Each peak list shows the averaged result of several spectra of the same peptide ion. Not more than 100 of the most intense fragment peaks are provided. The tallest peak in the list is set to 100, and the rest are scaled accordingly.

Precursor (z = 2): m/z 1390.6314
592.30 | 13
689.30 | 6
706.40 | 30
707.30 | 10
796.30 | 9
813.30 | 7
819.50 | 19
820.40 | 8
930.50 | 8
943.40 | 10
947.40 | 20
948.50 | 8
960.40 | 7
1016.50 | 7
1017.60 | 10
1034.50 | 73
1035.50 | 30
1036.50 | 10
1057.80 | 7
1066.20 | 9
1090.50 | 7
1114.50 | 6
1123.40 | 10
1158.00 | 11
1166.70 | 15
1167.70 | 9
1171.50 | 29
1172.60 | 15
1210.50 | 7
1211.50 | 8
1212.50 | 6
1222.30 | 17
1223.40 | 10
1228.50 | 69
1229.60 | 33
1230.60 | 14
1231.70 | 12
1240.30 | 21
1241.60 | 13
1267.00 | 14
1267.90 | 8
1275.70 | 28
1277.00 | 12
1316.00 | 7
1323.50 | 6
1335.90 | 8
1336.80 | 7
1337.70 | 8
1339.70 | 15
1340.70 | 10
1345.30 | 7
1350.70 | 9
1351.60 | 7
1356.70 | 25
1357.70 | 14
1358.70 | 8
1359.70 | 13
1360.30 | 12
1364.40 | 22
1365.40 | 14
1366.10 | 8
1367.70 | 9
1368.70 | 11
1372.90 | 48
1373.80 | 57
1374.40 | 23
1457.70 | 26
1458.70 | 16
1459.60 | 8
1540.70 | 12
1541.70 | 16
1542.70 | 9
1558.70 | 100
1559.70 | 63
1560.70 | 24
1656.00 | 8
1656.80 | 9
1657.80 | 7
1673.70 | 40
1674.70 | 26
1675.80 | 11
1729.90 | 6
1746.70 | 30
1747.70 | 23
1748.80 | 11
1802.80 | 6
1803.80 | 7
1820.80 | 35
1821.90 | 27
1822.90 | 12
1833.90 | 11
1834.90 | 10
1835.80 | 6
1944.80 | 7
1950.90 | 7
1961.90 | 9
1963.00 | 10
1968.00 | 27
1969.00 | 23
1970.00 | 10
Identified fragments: 592.30 y5, 706.40 y6 +N, 819.50 y7 +I, 947.40 y8 +Q, 1034.50 y9 +S, 1171.50 y10 +H, 1228.50 y11 +G, 1356.70 y12 +Q, 1457.70 y13 +T, 1558.70 y14 +T, 1673.70 y15 +D, 1820.80 y16 +F, 1968.00 y17 +F, 1066.20 y18++ +Y, 1166.70 y20++ +SN, 1240.30 y21++ +F, 1275.70 y22++ +A, 813.30 b7, 960.40 b8 +F, 1323.50 b11 +FDT, 1746.70 b15, 1833.90 b16 +S, 1961.90 b17 +Q, 689.30 y6-NH3, 930.50 y8-NH3, 1016.50 y9-H2O, 1210.50 y11-H2O, 1211.50 y11-NH3, 1540.70 y14-H2O, 1541.70 y14-NH3, 1802.80 y16-H2O, 1803.80 y16-NH3, 1950.90 y17-NH3, 796.30 b7-NH3, 943.40 b8-NH3, 1090.50 b9-NH3, 1944.80 b17-NH3, 707.30 y6 iso1, 820.40 y7 iso1, 948.50 y8 iso1, 1035.50 y9 iso1, 1172.60 y10 iso1, 1212.50 y11-NH3 iso1, 1229.60 y11 iso1, 1357.70 y12 iso1, 1458.70 y13 iso1, 1542.70 y14-NH3 iso1, 1559.70 y14 iso1, 1674.70 y15 iso1, 1747.70 b15 iso1, 1821.90 y16 iso1, 1834.90 b16 iso1, 1963.00 b17 iso1, 1969.00 y17 iso1
Assignment: MVAFSNYFFDTTQGHSQINGC[Carbamidomethyl]TVR (99%)
Chemical formula: C121H178N34O38S2
Calculated mass: 2779.2483 Da
Explained intensity: 65%
Backbone bonds with an ion: 17 of 23
Residues the ladder does not order: M1-V2, S5-N6, G20-R24

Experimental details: Taxon: Escherichia coli. How were the ions fragmented? By CID. Fragment m/z values are accurate only to about 0.5.